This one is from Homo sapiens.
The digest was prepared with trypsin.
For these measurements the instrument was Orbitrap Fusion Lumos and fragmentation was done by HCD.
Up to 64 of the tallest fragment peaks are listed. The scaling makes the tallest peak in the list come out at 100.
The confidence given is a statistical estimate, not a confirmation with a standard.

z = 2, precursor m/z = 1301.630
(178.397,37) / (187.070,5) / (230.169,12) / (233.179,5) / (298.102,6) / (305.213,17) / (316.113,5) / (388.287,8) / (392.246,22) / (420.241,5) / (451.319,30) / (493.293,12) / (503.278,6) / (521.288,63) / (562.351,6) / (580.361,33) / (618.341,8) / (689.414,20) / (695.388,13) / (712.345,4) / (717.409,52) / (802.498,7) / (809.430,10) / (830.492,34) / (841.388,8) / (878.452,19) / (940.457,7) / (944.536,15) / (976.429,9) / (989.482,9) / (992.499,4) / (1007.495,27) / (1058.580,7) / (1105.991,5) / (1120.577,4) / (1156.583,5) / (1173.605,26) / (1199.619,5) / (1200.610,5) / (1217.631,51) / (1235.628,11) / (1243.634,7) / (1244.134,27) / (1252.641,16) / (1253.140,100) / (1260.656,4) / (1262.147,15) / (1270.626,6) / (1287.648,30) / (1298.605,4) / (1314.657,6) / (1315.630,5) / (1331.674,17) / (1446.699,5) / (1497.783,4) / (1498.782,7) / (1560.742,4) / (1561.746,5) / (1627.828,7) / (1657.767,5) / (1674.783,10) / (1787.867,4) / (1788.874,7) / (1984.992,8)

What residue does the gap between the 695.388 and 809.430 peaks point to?
Observed 114.042, residue mass 114.043, matched to asparagine (N).

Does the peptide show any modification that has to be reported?
Yes. Reportable: a TMTpro tag on the N-terminus, phosphorylation on S13 and a TMTpro tag on K17.

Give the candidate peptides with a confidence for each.
- [TMTpro]-SEPVINNDNPLES[Phospho]NDEK[TMTpro] (99%)

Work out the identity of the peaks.
305.213: whole tag; 392.246: b1; 451.319: y1; 493.293: a2; 503.278: b2-H2O; 521.288: b2; 562.351: y2-H2O; 580.361: y2; 618.341: b3; 689.414: a4; 695.388: y3; 717.409: b4; 802.498: a5; 809.430: y4; 830.492: b5; 878.452: y5-H3PO4; 944.536: b6; 976.429: y5; 992.499: y15-H3PO4++; 1007.495: y6-H3PO4; 1058.580: b7; 1120.577: y7-H3PO4; 1156.583: b8-NH3; 1173.605: b8; 1217.631: y8-H3PO4; 1252.641: p-H3PO4++; 1270.626: b9-NH3; 1287.648: b9; 1331.674: y9-H3PO4; 1446.699: y10-H3PO4; 1497.783: b11; 1498.782: b11 isotope; 1560.742: y11-H3PO4; 1561.746: y11-H3PO4 isotope; 1674.783: y12-H3PO4; 1787.867: y13-H3PO4; 1788.874: y13-H3PO4 isotope

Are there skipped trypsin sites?
No site was missed.

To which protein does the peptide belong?
Nuclear autoantigen Sp-100 (SP100, P23497), residues 350 to 366.

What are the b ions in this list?
b1, b2, b3, b4, b5, b6, b7, b8, b9 and b11.

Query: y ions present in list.
y1, y2, y3, y4 and y5.